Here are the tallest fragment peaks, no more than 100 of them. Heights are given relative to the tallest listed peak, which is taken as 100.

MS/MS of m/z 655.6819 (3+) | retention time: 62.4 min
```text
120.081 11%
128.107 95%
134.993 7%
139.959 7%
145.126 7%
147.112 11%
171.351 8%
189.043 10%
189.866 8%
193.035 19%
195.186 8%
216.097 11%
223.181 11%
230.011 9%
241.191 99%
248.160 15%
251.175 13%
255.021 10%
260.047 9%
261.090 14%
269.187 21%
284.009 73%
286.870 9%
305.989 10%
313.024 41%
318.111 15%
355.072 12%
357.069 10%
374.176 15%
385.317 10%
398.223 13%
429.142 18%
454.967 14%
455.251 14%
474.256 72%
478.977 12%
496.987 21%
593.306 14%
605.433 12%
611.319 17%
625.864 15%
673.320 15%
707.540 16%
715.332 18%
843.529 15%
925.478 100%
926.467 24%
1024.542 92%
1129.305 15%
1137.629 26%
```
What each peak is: a1 (128.107); y1 (147.112); SQ internal (216.097); a2 (241.191); y2 (248.160); b2-H2O (251.175); ME internal (261.090); b2 (269.187); EGM internal (318.111); MEL internal (374.176); b3 (398.223); b4 (455.251); y4 (474.256); y5-H2O (593.306); y5 (611.319); y11²⁺ (625.864); b6 (715.332); y8 (925.478); y9 (1024.542); y10 (1137.629)
Peptide call: (+42.01)-LLEGMELIVSQVHPETK
Confidence: very high
Bonds covered: 11 of 16
Organism: Homo sapiens
Residues the ladder does not order: L1-L2, M5-E6, S10-V12, P14-E15

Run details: The biological source of the sample is Homo sapiens. Digestion was done with trypsin. The data were collected using HCD fragmentation.